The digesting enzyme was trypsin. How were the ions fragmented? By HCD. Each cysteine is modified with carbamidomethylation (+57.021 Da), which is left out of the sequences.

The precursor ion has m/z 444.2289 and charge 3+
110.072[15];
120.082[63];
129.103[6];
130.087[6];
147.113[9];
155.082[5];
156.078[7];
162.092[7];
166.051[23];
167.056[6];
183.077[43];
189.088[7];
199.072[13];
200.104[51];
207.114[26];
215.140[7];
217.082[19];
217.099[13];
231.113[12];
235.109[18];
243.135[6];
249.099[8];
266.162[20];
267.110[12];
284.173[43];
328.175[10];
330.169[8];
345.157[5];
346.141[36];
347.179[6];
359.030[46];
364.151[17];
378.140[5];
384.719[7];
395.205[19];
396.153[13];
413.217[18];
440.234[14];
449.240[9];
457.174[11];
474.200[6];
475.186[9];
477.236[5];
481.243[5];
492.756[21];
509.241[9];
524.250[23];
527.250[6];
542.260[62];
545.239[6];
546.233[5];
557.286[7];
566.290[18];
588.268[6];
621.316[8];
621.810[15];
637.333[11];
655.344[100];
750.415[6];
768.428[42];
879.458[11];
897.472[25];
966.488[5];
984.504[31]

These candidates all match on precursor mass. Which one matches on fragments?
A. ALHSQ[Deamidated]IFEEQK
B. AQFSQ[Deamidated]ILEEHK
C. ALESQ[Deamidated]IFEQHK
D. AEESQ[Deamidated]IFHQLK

Selected: B, AQFSQ[Deamidated]ILEEHK. How many b and y ions does each candidate match? 1 for A, 15 for B, 2 for C and 1 for D.

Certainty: very strong, 99%
Matched peaks: 147.11: y1 | 284.17: y2 | 413.22: y3 | 207.11: y3++ | 542.26: y4 | 655.34: y5 | 328.18: y5++ | 768.43: y6 | 384.72: y6++ | 897.47: y7 | 449.24: y7++ | 984.50: y8 | 492.76: y8++ | 566.29: y9++ | 200.10: b2 | 129.10: y1-H2O | 130.09: y1-NH3 | 266.16: y2-H2O | 395.21: y3-H2O | 524.25: y4-H2O | 637.33: y5-H2O | 750.42: y6-H2O | 879.46: y7-H2O | 440.23: y7-H2O++ | 966.49: y8-H2O | 557.29: y9-H2O++ | 621.32: y10-H2O++ | 621.81: y10-NH3++ | 183.08: b2-NH3 | 545.24: b5-H2O | 189.09: internal SQ[Deamidated]-CO | 199.07: internal SQ[Deamidated]-H2O | 215.14: internal Q[Deamidated]I-CO | 217.08: internal SQ[Deamidated] | 217.10: internal FS-H2O | 235.11: internal FS | 243.14: internal Q[Deamidated]I | 249.10: internal EH-H2O | 267.11: internal EH | 330.17: internal SQ[Deamidated]I | 346.14: internal FSQ[Deamidated]-H2O | 364.15: internal FSQ[Deamidated] | 378.14: internal EEH-H2O | 396.15: internal EEH | 477.24: internal FSQ[Deamidated]I | 509.24: internal LEEH | 110.07: immonium H | 120.08: immonium F